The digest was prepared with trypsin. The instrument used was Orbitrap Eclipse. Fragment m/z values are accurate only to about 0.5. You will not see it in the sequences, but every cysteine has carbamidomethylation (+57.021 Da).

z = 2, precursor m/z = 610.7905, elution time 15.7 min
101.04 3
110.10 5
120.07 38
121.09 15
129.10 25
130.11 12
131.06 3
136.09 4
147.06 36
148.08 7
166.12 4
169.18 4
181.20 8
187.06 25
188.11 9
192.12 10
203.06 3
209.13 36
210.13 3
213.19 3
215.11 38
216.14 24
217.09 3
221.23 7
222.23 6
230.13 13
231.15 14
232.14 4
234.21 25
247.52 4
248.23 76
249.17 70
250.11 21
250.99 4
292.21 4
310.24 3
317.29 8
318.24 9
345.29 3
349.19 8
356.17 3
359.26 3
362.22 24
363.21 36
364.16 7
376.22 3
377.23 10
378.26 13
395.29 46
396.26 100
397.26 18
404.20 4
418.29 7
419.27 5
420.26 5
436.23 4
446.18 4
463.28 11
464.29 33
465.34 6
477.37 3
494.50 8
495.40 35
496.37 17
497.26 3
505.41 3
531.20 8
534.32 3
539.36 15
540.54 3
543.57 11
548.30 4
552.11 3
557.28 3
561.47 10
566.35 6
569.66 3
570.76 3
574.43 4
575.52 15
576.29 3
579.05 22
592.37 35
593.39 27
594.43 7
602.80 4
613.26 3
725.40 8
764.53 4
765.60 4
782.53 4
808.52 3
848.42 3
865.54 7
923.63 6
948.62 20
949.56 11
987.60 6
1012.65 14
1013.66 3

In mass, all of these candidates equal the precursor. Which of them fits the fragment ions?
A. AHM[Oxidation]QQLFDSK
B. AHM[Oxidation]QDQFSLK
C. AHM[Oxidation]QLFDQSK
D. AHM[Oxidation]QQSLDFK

Candidate A, AHM[Oxidation]QQLFDSK. For the b and y ions, the match counts are 14 for A, 8 for B, 11 for C and 7 for D.

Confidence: 99%
Peak labels:
  147.06 y1
  234.21 y2
  349.19 y3
  865.54 y7
  1012.65 y8
  575.52 y9++
  209.13 b2
  356.17 b3
  725.40 b6
  363.21 b6++
  987.60 b8
  129.10 y1-H2O
  848.42 y7-NH3
  181.20 a2
  110.10 imm H
  120.07 imm F
  1013.66 y8 isotope